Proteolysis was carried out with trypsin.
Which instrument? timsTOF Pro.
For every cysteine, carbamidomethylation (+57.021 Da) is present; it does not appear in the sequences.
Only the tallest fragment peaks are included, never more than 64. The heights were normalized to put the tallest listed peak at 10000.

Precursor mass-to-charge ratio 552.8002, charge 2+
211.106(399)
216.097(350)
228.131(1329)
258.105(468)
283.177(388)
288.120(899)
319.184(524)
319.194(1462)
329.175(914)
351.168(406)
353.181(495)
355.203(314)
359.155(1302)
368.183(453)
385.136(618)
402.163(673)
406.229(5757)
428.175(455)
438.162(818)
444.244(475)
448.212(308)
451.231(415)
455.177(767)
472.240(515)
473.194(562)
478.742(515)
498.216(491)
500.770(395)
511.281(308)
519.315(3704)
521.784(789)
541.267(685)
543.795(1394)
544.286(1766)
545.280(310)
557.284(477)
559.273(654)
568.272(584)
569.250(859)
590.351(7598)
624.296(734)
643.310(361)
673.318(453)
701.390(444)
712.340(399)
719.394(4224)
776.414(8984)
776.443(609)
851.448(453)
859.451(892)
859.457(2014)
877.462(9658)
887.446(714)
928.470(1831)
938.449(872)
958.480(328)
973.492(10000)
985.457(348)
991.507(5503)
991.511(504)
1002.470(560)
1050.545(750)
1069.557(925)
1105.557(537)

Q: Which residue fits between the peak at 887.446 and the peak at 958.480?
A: Here the gap is 71.034, a match for alanine (A) with its residue mass of 71.037.

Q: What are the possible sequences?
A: INTGEAISTAK (confident, 99%)

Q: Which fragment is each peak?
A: 211.11 = b2-NH3+, 216.10 = int(NT), 228.13 = b2+, 288.12 = int(TGE), 319.19 = y3+, 359.16 = int(TGEA), 402.16 = int(NTGE), 406.23 = y4+, 498.22 = b5-NH3+, 519.32 = y5+, 543.80 = parent-H2O++, 544.29 = parent-NH3++, 568.27 = b6-H2O+, 569.25 = b6-NH3+, 590.35 = y6+, 701.39 = y7-H2O+, 719.39 = y7+, 776.41 = y8+, 859.45 = y9-H2O+, 877.46 = y9+, 887.45 = b9+, 958.48 = b10+, 973.49 = y10-H2O+, 991.51 = y10+

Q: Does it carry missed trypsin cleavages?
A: The peptide contains none.

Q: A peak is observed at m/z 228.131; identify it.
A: m/z 228.131: b2+, the first 2 residues (IN), charge 1+.

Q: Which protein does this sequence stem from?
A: Flagellin FljJ (fljJ, P02969), residues 32 to 42.

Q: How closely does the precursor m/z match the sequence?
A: That is an error of +3.3 ppm, since the calculated m/z is 552.7984.